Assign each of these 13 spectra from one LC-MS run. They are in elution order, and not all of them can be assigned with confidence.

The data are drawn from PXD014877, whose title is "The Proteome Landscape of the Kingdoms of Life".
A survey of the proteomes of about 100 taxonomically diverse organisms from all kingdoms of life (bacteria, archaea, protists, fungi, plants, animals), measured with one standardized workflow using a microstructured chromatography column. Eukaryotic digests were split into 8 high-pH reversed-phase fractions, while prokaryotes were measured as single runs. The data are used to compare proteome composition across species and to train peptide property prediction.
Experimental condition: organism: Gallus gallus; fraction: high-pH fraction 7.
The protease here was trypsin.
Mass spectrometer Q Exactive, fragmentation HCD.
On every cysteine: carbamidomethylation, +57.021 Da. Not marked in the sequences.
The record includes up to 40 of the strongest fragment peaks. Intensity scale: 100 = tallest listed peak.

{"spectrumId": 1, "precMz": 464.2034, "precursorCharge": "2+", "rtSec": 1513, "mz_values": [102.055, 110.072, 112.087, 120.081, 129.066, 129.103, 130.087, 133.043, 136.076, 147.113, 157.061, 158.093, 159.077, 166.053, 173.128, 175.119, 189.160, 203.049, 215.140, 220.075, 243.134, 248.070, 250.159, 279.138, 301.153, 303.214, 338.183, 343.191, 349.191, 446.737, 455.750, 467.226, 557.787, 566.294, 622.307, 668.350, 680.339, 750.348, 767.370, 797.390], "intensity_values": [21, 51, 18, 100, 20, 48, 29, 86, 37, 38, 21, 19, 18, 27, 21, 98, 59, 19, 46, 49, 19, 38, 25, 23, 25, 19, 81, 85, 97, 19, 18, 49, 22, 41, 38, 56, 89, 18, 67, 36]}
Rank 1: CSNVEYR
Reliability: very high
Other possibilities: none
Mods: only the fixed ones
Matched intensity: 44%
Taxon: Gallus gallus
Matched peaks: y1+ 175.119; y2+ 338.183; y3+ 467.226; y4+ 566.294; y5+ 680.339; y6+ 767.370; b2+ 248.070; y1-NH3+ 158.093; y6-NH3+ 750.348; a1+ 133.043; a2+ 220.075; internal-SNV 301.153; immonium E 102.055; immonium R-NH3 112.087; immonium Y 136.076

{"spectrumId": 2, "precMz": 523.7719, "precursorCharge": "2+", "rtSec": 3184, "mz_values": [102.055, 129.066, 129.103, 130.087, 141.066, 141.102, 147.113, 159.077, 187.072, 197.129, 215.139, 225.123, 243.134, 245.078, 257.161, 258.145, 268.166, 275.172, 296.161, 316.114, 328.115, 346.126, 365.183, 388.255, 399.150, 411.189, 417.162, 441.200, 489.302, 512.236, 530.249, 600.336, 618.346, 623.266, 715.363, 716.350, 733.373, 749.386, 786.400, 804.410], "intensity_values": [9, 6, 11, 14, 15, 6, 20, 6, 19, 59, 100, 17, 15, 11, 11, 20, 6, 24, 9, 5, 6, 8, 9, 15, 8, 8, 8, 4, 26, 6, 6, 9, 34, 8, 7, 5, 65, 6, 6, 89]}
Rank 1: ELADETLQK
Reliability: very high
Other possibilities: none
Mods: none
Matched intensity: 80%
Taxon: Gallus gallus
Matched peaks: y1+ 147.113; y2+ 275.172; y3+ 388.255; y4+ 489.302; y5+ 618.346; y6+ 733.373; y7+ 804.410; b2+ 243.134; y1-H2O+ 129.103; y1-NH3+ 130.087; y2-H2O+ 257.161; y2-NH3+ 258.145; y5-H2O+ 600.336; y6-H2O+ 715.363; y6-NH3+ 716.350; y7-H2O+ 786.400; b2-H2O+ 225.123; b3-H2O+ 296.161; b4-H2O+ 411.189; a1+ 102.055; a2+ 215.139; internal-AD-CO 159.077; internal-AD 187.072; internal-DE 245.078; internal-ADE 316.114; internal-DET-H2O 328.115; internal-DET 346.126; internal-ADET 417.162

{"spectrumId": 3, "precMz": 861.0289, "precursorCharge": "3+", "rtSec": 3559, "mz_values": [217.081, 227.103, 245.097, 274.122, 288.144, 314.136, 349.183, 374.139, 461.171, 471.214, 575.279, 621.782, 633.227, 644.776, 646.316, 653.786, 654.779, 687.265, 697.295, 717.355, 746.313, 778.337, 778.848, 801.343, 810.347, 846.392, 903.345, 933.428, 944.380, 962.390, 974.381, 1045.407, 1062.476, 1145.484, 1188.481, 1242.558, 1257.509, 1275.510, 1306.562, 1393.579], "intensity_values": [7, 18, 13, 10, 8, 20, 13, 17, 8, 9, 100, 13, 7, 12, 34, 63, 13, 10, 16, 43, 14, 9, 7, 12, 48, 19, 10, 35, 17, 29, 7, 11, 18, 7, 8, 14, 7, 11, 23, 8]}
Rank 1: ICAGSGAESEPESPM[Oxidation]ESEAAPESSR
Reliability: very high
Other possibilities: none
Mods: oxidation on M15
Matched intensity: 91%
Taxon: Gallus gallus
Matched peaks: y3+ 349.183; y5+ 575.279; y5++ 288.144; y6+ 646.316; y7+ 717.355; y8+ 846.392; y9+ 933.428; y10+ 1062.476; y12+ 1306.562; y12++ 653.786; y13+ 1393.579; y13++ 697.295; y15++ 810.347; b2+ 274.122; b8+ 746.313; b10+ 962.390; b12+ 1188.481; b13+ 1275.510; y12-CH4SO+ 1242.558; y12-CH4SO++ 621.782; y12-H2O++ 644.776; y15-H2O++ 801.343; y18-NH3++ 974.381; y23-H2O++ 1145.484; b10-H2O+ 944.380; b13-H2O+ 1257.509; internal-ES 217.081; internal-EP 227.103; internal-PM[Oxidation] 245.097; internal-SEP 314.136; internal-PM[Oxidation]E 374.139; internal-ESPM[Oxidation] 461.171; internal-PESPM[Oxidation]E 687.265

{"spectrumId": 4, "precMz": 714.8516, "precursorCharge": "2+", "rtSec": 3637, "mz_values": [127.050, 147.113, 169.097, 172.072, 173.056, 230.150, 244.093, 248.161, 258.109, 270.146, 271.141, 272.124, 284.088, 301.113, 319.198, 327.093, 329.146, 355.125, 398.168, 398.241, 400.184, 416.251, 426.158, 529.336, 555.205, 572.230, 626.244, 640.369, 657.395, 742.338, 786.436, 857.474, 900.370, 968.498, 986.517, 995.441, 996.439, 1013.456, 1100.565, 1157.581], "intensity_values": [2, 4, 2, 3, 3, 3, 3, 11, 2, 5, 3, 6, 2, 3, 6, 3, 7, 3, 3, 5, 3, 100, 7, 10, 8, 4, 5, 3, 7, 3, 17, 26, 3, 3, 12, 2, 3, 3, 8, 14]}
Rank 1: GDVGNEAEQIPATK
Reliability: very high
Other possibilities: none
Mods: none
Matched intensity: 94%
Taxon: Gallus gallus
Matched peaks: y1+ 147.113; y2+ 248.161; y3+ 319.198; y4+ 416.251; y5+ 529.336; y6+ 657.395; y7+ 786.436; y8+ 857.474; y9+ 986.517; y10+ 1100.565; y11+ 1157.581; b2+ 173.056; b3+ 272.124; b4+ 329.146; b6+ 572.230; b9+ 900.370; b10+ 1013.456; y2-H2O+ 230.150; y4-H2O+ 398.241; y6-NH3+ 640.369; y9-H2O+ 968.498; b5-NH3+ 426.158; b6-NH3+ 555.205; b7-NH3+ 626.244; b10-H2O+ 995.441; internal-PA 169.097; internal-GN 172.072; internal-NE 244.093; internal-EQ 258.109; internal-PAT 270.146; internal-VGN 271.141; internal-GNE 301.113; internal-VGNE 400.184

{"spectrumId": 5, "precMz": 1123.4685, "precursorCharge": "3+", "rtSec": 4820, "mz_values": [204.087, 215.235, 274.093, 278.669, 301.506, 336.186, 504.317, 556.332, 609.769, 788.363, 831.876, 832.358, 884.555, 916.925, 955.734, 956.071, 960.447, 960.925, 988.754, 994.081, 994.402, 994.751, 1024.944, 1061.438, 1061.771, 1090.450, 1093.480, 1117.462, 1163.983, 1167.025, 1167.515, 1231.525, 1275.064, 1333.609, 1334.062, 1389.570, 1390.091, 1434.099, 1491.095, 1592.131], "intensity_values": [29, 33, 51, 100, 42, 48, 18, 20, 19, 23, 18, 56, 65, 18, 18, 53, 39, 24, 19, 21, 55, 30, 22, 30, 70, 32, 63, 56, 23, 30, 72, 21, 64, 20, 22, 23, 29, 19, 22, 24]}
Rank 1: VSSDDSNDSEFHESAVSEEVSESEDDQRPR
Reliability: high
Other possibilities: none
Mods: none
Matched intensity: 48%
Matched peaks: y4+ 556.332; y4++ 278.669; y5++ 336.186; y10++ 609.769; y13++ 788.363; y14++ 831.876; y16++ 916.925; y17++ 960.447; y18++ 1024.944; y19++ 1093.480; y20++ 1167.025; y21++ 1231.525; y22++ 1275.064; y24++ 1389.570; y28+++ 1061.438; y29+++ 1090.450; precursor-H2O+++ 1117.462; y28+++ isotope 1061.771

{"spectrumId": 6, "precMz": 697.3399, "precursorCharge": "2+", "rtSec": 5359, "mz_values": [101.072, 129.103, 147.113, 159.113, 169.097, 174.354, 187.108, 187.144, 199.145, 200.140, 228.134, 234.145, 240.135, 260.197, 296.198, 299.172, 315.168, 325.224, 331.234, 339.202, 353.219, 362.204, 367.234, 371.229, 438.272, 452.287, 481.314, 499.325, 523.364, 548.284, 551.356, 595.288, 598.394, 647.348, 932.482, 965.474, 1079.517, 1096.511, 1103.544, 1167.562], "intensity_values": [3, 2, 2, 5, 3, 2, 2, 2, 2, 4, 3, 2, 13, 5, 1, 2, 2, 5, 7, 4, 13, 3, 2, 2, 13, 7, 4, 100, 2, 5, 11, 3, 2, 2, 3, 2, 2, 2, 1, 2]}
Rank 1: SVQM[Oxidation]DGLVWGASK
Reliability: high
Other possibilities: none
Mods: oxidation on M4
Matched intensity: 15%
Taxon: Gallus gallus
Matched peaks: y1+ 147.113; y2+ 234.145; y4+ 362.204; y5+ 548.284; y6+ 647.348; y9+ 932.482; y10+ 1079.517; b2+ 187.108; b3+ 315.168; y1-H2O+ 129.103; y11-H2O++ 595.288; b2-H2O+ 169.097; a2+ 159.113; immonium Q 101.072

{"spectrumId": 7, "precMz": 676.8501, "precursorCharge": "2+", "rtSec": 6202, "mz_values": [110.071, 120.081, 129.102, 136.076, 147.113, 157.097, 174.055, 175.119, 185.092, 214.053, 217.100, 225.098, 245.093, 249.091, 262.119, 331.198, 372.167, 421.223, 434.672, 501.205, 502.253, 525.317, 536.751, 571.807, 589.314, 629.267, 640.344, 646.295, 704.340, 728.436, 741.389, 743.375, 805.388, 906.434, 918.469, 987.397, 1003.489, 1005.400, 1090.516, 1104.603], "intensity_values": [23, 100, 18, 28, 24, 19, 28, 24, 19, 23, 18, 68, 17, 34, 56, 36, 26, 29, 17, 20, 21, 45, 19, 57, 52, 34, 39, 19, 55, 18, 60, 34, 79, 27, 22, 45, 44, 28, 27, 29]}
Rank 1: TM[Oxidation]FTQGLNLPSK
Reliability: high
Other possibilities: none
Mods: oxidation on M2
Matched intensity: 20%
Taxon: Gallus gallus
Matched peaks: y1+ 147.113; y3+ 331.198; y7+ 728.436; y10+ 1104.603; b2+ 249.091; y1-H2O+ 129.102; b2-CH4SO+ 185.092; immonium F 120.081

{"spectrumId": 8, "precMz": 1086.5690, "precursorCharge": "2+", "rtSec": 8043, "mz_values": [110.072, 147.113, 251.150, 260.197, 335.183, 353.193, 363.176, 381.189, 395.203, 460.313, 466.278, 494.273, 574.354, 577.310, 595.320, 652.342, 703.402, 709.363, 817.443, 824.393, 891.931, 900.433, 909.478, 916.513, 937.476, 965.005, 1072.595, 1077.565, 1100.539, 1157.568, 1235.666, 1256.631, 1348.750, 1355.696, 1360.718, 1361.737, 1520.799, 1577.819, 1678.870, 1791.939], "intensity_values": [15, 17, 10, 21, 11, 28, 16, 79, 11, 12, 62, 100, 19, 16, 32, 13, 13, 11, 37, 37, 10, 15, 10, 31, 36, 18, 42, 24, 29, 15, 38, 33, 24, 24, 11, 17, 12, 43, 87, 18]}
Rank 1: VGSHITGGDIYGVVNENSLIK
Reliability: very high
Other possibilities: none
Mods: none
Matched intensity: 96%
Taxon: Gallus gallus
Matched peaks: y1+ 147.113; y2+ 260.197; y4+ 460.313; y5+ 574.354; y6+ 703.402; y7+ 817.443; y8+ 916.513; y10+ 1072.595; y11+ 1235.666; y12+ 1348.750; y14+ 1520.799; y15+ 1577.819; y16+ 1678.870; y17+ 1791.939; y18++ 965.005; b4+ 381.189; b5+ 494.273; b6+ 595.320; b7+ 652.342; b8+ 709.363; b9+ 824.393; b10+ 937.476; b11+ 1100.539; b12+ 1157.568; b13+ 1256.631; b14+ 1355.696; b18++ 900.433; b4-H2O+ 363.176; b6-H2O+ 577.310; a4+ 353.193; a5+ 466.278; a10+ 909.478; precursor-H2O++ 1077.565; internal-HI 251.150; internal-GSHI 395.203; immonium H 110.072

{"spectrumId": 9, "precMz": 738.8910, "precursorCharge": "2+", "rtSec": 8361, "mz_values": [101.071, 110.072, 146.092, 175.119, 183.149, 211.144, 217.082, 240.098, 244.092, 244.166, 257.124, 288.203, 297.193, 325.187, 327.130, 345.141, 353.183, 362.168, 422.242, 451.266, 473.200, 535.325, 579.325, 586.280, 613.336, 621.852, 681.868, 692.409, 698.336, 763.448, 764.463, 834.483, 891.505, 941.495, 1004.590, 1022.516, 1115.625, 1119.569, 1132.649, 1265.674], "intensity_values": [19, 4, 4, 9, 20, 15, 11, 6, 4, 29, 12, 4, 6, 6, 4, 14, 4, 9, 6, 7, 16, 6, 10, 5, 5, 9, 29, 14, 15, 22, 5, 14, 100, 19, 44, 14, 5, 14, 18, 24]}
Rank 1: TDQQLGAALQYLR
Reliability: very high
Other possibilities: none
Mods: none
Matched intensity: 57%
Matched peaks: y1+ 175.119; y2+ 288.203; y3+ 451.266; y4+ 579.325; y5+ 692.409; y6+ 763.448; y7+ 834.483; y8+ 891.505; y9+ 1004.590; y10+ 1132.649; b2+ 217.082; b3+ 345.141; b4+ 473.200; b5+ 586.280; y10-NH3+ 1115.625; b3-H2O+ 327.130; internal-DQ 244.092; internal-QQ 257.124; immonium Q 101.071
Probable co-eluting peptide: LPPGGIPGIDLSDPK, charge 2, m/z 738.41; its peaks: b2+ 211.144; y2+ 244.166; b5+ 422.242; b6+ 535.325; y9+ 941.495; y13+ 1265.674

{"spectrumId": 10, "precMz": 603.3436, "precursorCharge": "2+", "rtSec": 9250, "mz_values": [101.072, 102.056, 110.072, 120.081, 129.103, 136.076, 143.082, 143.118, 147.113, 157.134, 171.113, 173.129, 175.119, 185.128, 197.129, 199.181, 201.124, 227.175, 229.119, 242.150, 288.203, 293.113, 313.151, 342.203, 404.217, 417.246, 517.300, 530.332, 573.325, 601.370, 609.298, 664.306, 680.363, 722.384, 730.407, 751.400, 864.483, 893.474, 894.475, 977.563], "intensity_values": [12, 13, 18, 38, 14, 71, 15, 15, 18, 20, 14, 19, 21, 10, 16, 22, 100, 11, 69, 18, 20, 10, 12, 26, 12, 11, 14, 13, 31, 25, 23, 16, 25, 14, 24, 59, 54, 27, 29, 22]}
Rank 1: DIILAYLQEK
Reliability: very high
Other possibilities: none
Mods: none
Matched intensity: 57%
Taxon: Gallus gallus
Matched peaks: y1+ 147.113; y3+ 404.217; y4+ 517.300; y5+ 680.363; y6+ 751.400; y7+ 864.483; y8+ 977.563; b2+ 229.119; b3+ 342.203; y1-H2O+ 129.103; a2+ 201.124; internal-LA-CO 157.134; internal-LA 185.128; internal-II-CO 199.181; internal-II 227.175; immonium Q 101.072; immonium E 102.056; immonium Y 136.076
Probable co-eluting peptide: AAVPSGASTGIYEALELR, charge 3, m/z 602.32; its peaks: b2+ 143.082; y1+ 175.119; b3+ 242.150; y2+ 288.203; y3+ 417.246; y4+ 530.332; y5+ 601.370; y6+ 730.407; y7+ 893.474

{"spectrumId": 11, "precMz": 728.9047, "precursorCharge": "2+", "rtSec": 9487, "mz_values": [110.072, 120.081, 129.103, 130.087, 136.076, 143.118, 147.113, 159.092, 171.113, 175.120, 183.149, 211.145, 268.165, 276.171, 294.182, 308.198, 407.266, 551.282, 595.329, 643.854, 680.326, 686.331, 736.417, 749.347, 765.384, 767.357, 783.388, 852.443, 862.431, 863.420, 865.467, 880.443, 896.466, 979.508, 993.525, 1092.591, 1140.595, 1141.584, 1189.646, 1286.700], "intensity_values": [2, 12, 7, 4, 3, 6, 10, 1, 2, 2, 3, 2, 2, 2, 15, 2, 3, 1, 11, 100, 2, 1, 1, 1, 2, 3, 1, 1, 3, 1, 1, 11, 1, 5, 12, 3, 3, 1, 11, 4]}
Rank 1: GLPPINEESIIFK
Reliability: very high
Other possibilities: none
Mods: none
Matched intensity: 81%
Taxon: Gallus gallus
Matched peaks: y1+ 147.113; y2+ 294.182; y3+ 407.266; y6+ 736.417; y7+ 865.467; y8+ 979.508; y9+ 1092.591; y10+ 1189.646; y10++ 595.329; y11+ 1286.700; y11++ 643.854; b2+ 171.113; b3+ 268.165; y1-H2O+ 129.103; y1-NH3+ 130.087; y2-H2O+ 276.171; a2+ 143.118; internal-LP-CO 183.149; internal-LP 211.145; internal-LPP 308.198; internal-PPINE 551.282; internal-PPINEE 680.326; immonium F 120.081

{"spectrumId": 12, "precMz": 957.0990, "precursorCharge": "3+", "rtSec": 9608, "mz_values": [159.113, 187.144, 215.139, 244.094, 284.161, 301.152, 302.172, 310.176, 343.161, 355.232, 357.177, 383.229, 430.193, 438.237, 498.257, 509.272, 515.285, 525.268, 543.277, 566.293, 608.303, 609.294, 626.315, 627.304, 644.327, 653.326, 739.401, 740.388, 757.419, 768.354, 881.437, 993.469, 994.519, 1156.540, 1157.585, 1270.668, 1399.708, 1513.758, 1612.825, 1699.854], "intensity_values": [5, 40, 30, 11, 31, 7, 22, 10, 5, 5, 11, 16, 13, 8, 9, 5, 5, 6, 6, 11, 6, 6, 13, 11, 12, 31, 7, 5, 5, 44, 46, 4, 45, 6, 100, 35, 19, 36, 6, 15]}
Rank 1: EAGHSSQETSLSEQELYNSFHFWR
Reliability: low
Other possibilities: none
Matched peaks: y7+ 993.469; y8+ 1156.540; y9-H2O++ 626.315
Probable co-eluting peptide: TLSVNEIYLLDSGAQYK, charge 2, m/z 957.50; its peaks: b2+ 215.139; b3+ 302.172; y2+ 310.176; y3+ 438.237; y4+ 509.272; b5+ 515.285; y5+ 566.293; b6+ 644.327; y6+ 653.326; y7+ 768.354; y8+ 881.437; y9+ 994.519; y10+ 1157.585; y11+ 1270.668; y12+ 1399.708; y13+ 1513.758; y14+ 1612.825; y15+ 1699.854

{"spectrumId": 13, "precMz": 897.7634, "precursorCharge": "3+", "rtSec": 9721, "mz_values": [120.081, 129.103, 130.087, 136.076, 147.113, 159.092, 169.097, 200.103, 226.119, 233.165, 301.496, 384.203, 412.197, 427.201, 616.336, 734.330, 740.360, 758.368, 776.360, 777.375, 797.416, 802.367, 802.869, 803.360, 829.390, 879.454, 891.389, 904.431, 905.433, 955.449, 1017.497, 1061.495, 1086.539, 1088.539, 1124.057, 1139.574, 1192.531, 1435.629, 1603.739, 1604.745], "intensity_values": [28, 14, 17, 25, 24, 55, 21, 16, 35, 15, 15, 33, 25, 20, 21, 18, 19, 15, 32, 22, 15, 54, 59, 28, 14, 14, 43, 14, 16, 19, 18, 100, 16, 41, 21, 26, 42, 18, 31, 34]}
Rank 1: [Acetyl]-MLSAAGYAELRPEPGCGVGAPVQYR
Reliability: low
Other possibilities: none
Matched peaks: y20++ 1088.539; y21++ 1124.057; b4-H2O+ 427.201; immonium Y 136.076